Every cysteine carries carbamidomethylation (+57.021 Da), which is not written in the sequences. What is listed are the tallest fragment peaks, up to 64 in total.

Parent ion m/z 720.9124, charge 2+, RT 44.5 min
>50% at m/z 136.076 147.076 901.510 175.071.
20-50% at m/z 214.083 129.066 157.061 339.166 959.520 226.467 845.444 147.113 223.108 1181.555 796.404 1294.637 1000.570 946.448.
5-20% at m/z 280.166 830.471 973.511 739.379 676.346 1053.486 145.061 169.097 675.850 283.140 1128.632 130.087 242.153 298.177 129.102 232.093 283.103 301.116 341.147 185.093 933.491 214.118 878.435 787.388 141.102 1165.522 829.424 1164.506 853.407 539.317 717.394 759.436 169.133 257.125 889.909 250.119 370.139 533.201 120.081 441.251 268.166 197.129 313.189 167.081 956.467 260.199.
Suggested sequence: ALQQVAASLVEVGR
Match confidence: highly likely
PTMs: none
Formula: C62H109N19O20
Theoretical neutral mass: 1439.8096 Da
Error: +0.4 ppm
Backbone bonds with an ion: 5 of 13
Observed mass: 1439.810 Da
Order not fixed by the main ion series: A1-Q3, S8-R14
Peak assignments: 901.510 (y9), 1000.570 (y10), 830.471 (y8), 1128.632 (y11), 759.436 (y7), 441.251 (b4), 313.189 (b3)

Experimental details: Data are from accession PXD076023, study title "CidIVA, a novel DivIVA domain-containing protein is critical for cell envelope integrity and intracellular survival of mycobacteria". Recorded for this sample: organism: Mycobacterium smegmatis; material: cell lysate immunoprecipitate; treatment: anti-FLAG pull-down; time: 12 h growth. enzyme=trypsin. Setup: orbitrap, HCD.